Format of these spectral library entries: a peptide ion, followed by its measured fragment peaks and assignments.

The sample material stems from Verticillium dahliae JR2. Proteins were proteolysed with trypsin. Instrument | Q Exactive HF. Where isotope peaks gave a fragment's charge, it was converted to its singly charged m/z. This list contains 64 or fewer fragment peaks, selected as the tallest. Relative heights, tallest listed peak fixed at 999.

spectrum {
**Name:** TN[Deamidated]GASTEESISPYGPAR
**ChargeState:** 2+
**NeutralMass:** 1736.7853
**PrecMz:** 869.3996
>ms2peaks
129.066 <52> (int(GA))
140.686 <34>
144.358 <30>
158.093 <34> (y1-NH3)
171.077 <62>
175.120 <158> (y1)
189.087 <69> (a2)
194.558 <30>
217.082 <237> (b2)
244.094 <33> (int(N[Deamidated]GA))
256.093 <55> (b3-H2O)
274.073 <53>
274.104 <678> (b3)
281.125 <37>
282.109 <37>
294.117 <40>
299.136 <161>
300.120 <71>
316.099 <68>
317.147 <180> (a4)
327.131 <66> (b4-H2O)
343.210 <59> (y3)
345.141 <202> (b4)
396.154 <49>
400.233 <239> (y4)
414.162 <68> (b5-H2O)
429.164 <56>
487.223 <39>
497.193 <110>
626.242 <65>
628.272 <31>
660.347 <822> (y6)
738.293 <30>
747.377 <999> (y7)
779.198 <32>
842.313 <31>
860.470 <392> (y8)
947.492 <630> (y9)
1076.534 <661> (y10)
1205.583 <258> (y11)
1261.603 <32>
1306.625 <312> (y12)
1393.656 <444> (y13)
}
Reliability: 98%

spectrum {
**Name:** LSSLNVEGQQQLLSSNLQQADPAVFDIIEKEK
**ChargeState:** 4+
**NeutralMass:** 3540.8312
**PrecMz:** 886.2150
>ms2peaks
252.135 <37>
257.124 <100> (int(QQ))
270.145 <122> (b3-H2O)
289.114 <40> (int(SSN))
297.119 <83> (int(EGQ-H2O))
314.145 <40> (int(GQQ))
315.129 <60> (int(EGQ))
315.166 <61> (int(SLN))
383.233 <42> (b4-H2O)
384.181 <55>
402.198 <110> (int(SSLN))
404.251 <61> (y3)
425.178 <98>
426.164 <53>
442.204 <42> (int(GQQQ))
443.184 <72>
480.241 <39>
484.246 <39>
498.257 <104> (b5-NH3)
515.282 <125> (b5)
530.259 <64> (int(PAVFD))
533.293 <100> (y4)
553.225 <57>
569.330 <52>
571.246 <78>
579.316 <39>
596.342 <48> (y10 2+)
597.331 <119> (b6-NH3)
614.352 <184> (b6)
643.340 <42> (int(PAVFDI))
646.378 <101> (y5)
670.314 <48>
684.333 <43>
726.371 <40> (b7-NH3)
743.395 <85> (b7)
759.465 <93> (y6)
844.380 <40>
874.483 <96> (y7)
912.440 <52>
928.467 <48> (b9)
957.462 <54>
1021.555 <233> (y8)
1023.545 <60>
1056.533 <41> (b10)
1070.538 <49>
1120.625 <84> (y9)
1142.602 <41>
1148.564 <39>
1167.572 <70> (b11-NH3)
1184.589 <215> (b11)
1288.714 <999> (y11)
1297.678 <99> (b12)
1403.741 <231> (y12)
1474.778 <245> (y13)
1584.824 <52> (b15)
1602.832 <120> (y14)
1713.877 <238> (y15-NH3)
1730.899 <88> (y15)
1844.979 <40>
2047.052 <46>
2115.052 <46> (y19-NH3)
2132.082 <241> (y19)
2245.177 <171> (y20)
2358.245 <42> (y21)
}
Reliability: 99%

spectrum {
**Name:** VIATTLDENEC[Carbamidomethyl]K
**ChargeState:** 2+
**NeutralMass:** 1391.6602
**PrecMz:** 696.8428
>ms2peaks
129.103 <119> (y1-H2O)
143.082 <110>
145.097 <161>
158.964 <999>
169.098 <32>
172.072 <38>
173.093 <175>
175.120 <60>
185.165 <570> (a2)
213.160 <277> (b2)
214.119 <36>
216.098 <120>
222.643 <61>
226.119 <118>
243.145 <57>
244.128 <35>
271.143 <39>
284.199 <38> (b3)
297.155 <66>
305.111 <33>
307.144 <49> (y2)
315.165 <37>
368.192 <38>
371.152 <28>
386.205 <37>
550.228 <35> (y4)
623.233 <27>
679.259 <45> (y5)
692.356 <43>
794.295 <30> (y6)
894.418 <254>
934.746 <33>
1007.512 <98>
1008.440 <50> (y8)
1078.539 <40>
1079.530 <43>
1122.524 <47>
1179.578 <31>
1180.518 <167> (y10)
}
Reliability: 90%

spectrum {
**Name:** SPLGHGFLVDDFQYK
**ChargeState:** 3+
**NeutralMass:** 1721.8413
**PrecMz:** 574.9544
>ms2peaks
120.081 <791> (imm F)
129.102 <319> (y1-H2O)
130.086 <147> (y1-NH3)
136.076 <203> (imm Y)
139.051 <59>
143.118 <51>
147.112 <105> (y1)
157.098 <415> (a2)
159.091 <194>
165.103 <47>
169.097 <58>
169.134 <64>
170.060 <50>
173.128 <98>
175.119 <410>
178.061 <49>
183.149 <81>
185.092 <266> (b2)
186.885 <41>
195.088 <102> (int(GH))
199.181 <221>
200.142 <71>
201.124 <60>
203.104 <62>
231.061 <64> (int(DD))
235.107 <78>
276.134 <251> (int(FQ))
291.161 <55>
304.160 <118>
308.169 <52> (int(LGH))
310.176 <614> (y2)
330.128 <62> (int(VDD))
334.681 <110>
372.160 <182>
374.250 <81>
390.170 <49>
391.163 <74> (int(DFQ))
391.223 <95>
395.156 <49>
405.223 <64> (b8 2+)
420.223 <59> (y3-H2O)
421.208 <177> (y3-NH3)
438.230 <50> (y3)
462.247 <73> (int(PLGHG))
484.261 <69>
491.222 <44>
506.190 <161> (int(DDFQ))
512.257 <63> (b10 2+)
513.258 <68>
549.267 <64>
585.305 <356> (y4)
609.313 <142> (int(PLGHGF))
625.340 <60>
668.351 <53> (a7)
678.336 <89> (b7-H2O)
696.345 <423> (b7)
700.330 <342> (y5)
730.369 <458>
781.440 <75>
791.426 <72> (b8-H2O)
809.427 <463> (b8)
815.360 <999> (y6)
914.420 <222> (y7)
1232.604 <57>
}
Reliability: 99%